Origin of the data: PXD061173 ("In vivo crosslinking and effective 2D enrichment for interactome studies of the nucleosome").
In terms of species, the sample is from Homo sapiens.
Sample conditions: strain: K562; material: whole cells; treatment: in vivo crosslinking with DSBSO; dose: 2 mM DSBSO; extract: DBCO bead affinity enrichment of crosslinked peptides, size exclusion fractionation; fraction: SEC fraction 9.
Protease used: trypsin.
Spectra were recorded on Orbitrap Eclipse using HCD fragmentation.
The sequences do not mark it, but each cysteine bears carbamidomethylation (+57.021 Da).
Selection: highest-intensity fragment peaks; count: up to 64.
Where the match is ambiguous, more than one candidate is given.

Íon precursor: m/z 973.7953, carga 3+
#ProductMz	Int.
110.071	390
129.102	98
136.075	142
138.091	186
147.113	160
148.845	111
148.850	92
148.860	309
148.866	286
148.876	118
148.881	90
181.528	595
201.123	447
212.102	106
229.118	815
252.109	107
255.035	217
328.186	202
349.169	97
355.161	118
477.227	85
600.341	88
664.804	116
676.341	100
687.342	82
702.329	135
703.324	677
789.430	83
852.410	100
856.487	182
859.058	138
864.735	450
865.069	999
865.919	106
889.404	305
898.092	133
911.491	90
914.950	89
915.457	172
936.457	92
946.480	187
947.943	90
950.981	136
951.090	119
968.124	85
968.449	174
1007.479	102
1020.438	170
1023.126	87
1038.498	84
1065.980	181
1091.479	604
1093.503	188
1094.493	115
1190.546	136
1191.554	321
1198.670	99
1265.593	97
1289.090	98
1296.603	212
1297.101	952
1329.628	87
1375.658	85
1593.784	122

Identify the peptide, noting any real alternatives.
DLVPNHLSYYLYNHVAMWPEQSDK, probability 99%

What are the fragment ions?
- y21 3+ 13C, 865.069
- b2, 229.118
- y6, 703.324
- y9, 1091.479
- y21 3+, 864.735
- a2, 201.123
- immonium H, 110.071
- y7, 889.404
- y21 2+, 1296.603
- b3, 328.186
- y17 2+, 1065.980
- b15 2+ 13C, 915.457
- y8, 1020.438
- y1, 147.113
- immonium Y, 136.075
- y10, 1190.546
- int. PEQ, 355.161
- b17-NH3 2+, 1007.479
- b6, 676.341
- y1-H2O, 129.102
- y3, 349.169
- b15 2+, 914.950
- b22 2+, 1329.628
- y4, 477.227
- p-NH3 3+, 968.124
- b7, 789.430